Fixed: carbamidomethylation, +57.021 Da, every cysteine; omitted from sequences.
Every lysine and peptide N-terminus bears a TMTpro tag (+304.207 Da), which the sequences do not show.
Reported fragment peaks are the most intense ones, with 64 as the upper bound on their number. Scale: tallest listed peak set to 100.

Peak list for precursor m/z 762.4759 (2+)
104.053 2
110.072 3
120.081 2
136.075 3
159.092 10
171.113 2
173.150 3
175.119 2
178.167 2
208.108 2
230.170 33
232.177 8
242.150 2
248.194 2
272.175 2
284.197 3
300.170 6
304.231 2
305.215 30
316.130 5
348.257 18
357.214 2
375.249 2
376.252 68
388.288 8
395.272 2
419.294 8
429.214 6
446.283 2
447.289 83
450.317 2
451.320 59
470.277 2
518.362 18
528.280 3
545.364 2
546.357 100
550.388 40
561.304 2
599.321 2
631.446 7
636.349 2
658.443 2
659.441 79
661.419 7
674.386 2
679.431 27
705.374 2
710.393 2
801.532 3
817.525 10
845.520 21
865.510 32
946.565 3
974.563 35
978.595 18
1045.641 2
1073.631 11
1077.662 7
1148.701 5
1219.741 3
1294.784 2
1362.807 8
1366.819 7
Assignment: AAVLWEVK, near certain
Formula: C60[13C]14H120N12[15N]4O17
Precursor mass error: +0.3 ppm
Explained intensity: 86%
Backbone bonds with an ion: 7 of 7
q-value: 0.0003
Source protein: All-trans-retinol dehydrogenase [NAD(+)] ADH1B (ADH1B, P00325)
Organism: Homo sapiens
Neutral mass: 1522.937 Da
Matched peaks:
104.053 2 ?
110.072 3 ?
120.081 2 ?
136.075 3 ?
159.092 10 immonium W
171.113 2 int. AV
173.150 3 ?
175.119 2 ?
178.167 2 ?
208.108 2 ?
230.170 33 ?
232.177 8 ?
242.150 2 ?
248.194 2 ?
272.175 2 int. LW-CO
284.197 3 int. AVL
300.170 6 int. LW
304.231 2 ?
305.215 30 whole tag
316.130 5 int. WE
348.257 18 a1
357.214 2 ?
375.249 2 ?
376.252 68 b1
388.288 8 ?
395.272 2 ?
419.294 8 a2
429.214 6 int. LWE
446.283 2 ?
447.289 83 b2
450.317 2 ?
451.320 59 y1
470.277 2 int. AVLW
518.362 18 a3
528.280 3 int. VLWE
545.364 2 ?
546.357 100 b3
550.388 40 y2
561.304 2 ?
599.321 2 ?
631.446 7 a4
636.349 2 ?
658.443 2 ?
659.441 79 b4
661.419 7 y3-H2O
674.386 2 ?
679.431 27 y3
705.374 2 ?
710.393 2 ?
801.532 3 ?
817.525 10 a5
845.520 21 b5
865.510 32 y4
946.565 3 a6
974.563 35 b6
978.595 18 y5
1045.641 2 a7
1073.631 11 b7
1077.662 7 y6
1148.701 5 y7
1219.741 3 ?
1294.784 2 ?
1362.807 8 ?
1366.819 7 ?

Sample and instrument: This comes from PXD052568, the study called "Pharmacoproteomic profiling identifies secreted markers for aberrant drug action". Origin (species): Homo sapiens. Recorded for this sample: strain: HepaRG. Digested with trypsin.